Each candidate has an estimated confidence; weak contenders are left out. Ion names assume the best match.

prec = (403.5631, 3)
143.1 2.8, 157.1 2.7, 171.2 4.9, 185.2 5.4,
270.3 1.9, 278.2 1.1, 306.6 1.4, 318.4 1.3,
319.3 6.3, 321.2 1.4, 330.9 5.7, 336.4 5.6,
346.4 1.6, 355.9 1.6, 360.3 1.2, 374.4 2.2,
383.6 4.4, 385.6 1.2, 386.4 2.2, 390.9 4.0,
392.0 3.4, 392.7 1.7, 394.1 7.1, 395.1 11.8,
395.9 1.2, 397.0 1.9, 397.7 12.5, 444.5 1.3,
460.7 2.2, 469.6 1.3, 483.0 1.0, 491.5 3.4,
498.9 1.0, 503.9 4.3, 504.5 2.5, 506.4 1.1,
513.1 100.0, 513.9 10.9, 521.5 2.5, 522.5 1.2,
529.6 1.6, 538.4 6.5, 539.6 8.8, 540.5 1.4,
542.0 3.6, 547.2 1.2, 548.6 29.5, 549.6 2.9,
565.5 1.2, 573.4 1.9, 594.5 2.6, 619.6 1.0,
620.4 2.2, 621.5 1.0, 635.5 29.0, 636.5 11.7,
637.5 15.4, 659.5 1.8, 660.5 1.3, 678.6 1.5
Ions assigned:
* 513.1 = y9^2
* 548.6 = y10^2
* 185.2 = b2
* 539.6 = y10-H2O^2 or y10-NH3^2
* 397.7 = p-H2O^3
Candidate: LASQVHEIVGR [95%]
Mods: none; Elemental formula: C52H89N17O16; Error: +0.1 ppm; Bonds covered: 2 of 10; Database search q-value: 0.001; Protein match: alpha,alpha-trehalose-phosphate synthase (UDP-forming) (TPS2, D8T2E5); Organism: Selaginella moellendorffii; Residues whose order the peaks leave open: S3-R11

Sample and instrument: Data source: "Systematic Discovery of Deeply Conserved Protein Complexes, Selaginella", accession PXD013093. The sample derives from Selaginella moellendorffii. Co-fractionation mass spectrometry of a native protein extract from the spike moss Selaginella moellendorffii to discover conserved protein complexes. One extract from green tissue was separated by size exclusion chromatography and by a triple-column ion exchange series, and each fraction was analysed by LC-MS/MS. The sample: run type: fraction series; material: green tissue; extract: native protein extract, size exclusion chromatography; fraction: SEC fraction 20. The enzyme used for digestion was trypsin. These spectra were measured on Orbitrap Fusion Lumos. Fragment masses are of low resolution, good to about 0.5 m/z.